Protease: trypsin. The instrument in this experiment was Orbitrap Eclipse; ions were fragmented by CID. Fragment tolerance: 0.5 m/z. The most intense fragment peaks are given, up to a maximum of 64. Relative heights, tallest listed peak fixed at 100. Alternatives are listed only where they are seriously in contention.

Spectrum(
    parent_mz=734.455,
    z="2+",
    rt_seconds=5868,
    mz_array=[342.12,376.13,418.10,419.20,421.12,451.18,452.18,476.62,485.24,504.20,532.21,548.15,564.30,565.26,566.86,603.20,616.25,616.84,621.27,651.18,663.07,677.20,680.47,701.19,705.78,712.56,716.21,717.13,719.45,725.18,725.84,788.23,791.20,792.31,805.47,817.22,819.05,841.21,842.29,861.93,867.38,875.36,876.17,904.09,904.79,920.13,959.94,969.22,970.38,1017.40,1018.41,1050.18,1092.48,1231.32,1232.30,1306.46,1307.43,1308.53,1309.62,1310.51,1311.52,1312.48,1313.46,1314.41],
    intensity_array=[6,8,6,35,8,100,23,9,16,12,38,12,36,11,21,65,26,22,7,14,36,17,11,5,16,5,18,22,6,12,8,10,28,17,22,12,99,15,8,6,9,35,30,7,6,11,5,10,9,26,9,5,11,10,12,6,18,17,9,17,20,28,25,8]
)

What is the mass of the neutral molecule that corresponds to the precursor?
Applying (m/z − 1.00728) × 2 yields 1466.895 Da.

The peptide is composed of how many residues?
A total of 8 residues.

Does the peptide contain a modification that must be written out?
Yes, list a TMTpro tag on the N-terminus and a TMTpro tag on K8.

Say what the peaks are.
{"451.18": "y(1) +K[+304.2071]", "564.30": "y(2) +L", "677.20": "y(3) +L", "805.47": "y(4) +Q", "1092.48": "y(7) +TAD", "376.13": "b(1) +[+304.2071]-A", "548.15": "b(3) +TA", "663.07": "b(4) +D", "791.20": "b(5) +Q", "904.09": "b(6) +L", "1017.40": "b(7) +L", "725.18": "precursor-H2O++", "452.18": "y(1) isotope", "565.26": "y(2) isotope", "792.31": "b(5) isotope", "1018.41": "b(7) isotope"}

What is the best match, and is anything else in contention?
- [+304.2071]-ATADQLLK[+304.2071] (confidence 99%)

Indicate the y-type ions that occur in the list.
y1, y2, y3, y4 and y7.